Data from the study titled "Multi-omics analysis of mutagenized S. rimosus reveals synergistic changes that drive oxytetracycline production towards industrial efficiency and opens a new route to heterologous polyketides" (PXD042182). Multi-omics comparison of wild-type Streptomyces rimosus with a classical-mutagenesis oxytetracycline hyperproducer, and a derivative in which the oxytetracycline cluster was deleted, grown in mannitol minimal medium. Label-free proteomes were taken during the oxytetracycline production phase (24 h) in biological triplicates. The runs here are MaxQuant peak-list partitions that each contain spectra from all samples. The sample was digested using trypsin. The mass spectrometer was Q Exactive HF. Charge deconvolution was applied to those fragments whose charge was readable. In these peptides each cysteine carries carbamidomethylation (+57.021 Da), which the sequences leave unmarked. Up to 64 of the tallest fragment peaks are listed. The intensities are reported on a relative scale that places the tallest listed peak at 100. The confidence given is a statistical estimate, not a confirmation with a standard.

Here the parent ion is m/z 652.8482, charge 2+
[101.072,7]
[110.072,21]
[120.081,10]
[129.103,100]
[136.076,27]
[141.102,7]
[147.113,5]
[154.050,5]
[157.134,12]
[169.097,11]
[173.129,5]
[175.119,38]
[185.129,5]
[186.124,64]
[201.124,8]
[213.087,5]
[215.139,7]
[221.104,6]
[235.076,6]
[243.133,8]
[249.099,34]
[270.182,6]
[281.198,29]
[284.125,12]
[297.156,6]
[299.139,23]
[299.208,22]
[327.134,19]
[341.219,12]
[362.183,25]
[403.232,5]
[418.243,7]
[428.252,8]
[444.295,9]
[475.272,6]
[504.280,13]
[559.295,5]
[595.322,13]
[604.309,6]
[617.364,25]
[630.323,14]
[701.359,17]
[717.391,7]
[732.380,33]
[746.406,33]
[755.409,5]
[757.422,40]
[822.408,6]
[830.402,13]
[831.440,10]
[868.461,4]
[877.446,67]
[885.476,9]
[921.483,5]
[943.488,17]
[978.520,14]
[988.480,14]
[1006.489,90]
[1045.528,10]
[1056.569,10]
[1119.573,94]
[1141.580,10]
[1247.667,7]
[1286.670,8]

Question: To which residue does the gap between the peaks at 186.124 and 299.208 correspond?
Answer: The spacing comes out at 113.084. That corresponds to leucine or isoleucine (L/I), residue mass 113.084.

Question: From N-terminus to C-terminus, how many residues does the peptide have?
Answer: Peptide length = 11 residues.

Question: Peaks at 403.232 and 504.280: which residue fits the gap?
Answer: The spacing comes out at 101.048. That corresponds to threonine (T), residue mass 101.048.

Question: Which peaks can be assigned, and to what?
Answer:
175.119 → y1
403.232 → y3
504.280 → y4
617.364 → y5
746.406 → y6
877.446 → y7
1006.489 → y8
1119.573 → y9
1247.667 → y10
186.124 → b2
299.208 → b3
428.252 → b4
559.295 → b5
988.480 → y8-H2O
169.097 → b2-NH3
281.198 → b3-H2O
173.129 → internal TV-CO
201.124 → internal TV
215.139 → internal LT
243.133 → internal LE

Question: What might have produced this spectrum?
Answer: GKLEMELTVER (99%)

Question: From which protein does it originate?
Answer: DNA-directed RNA polymerase subunit alpha (rpoA, A0ABY3Z5Y0), residues 132 to 142.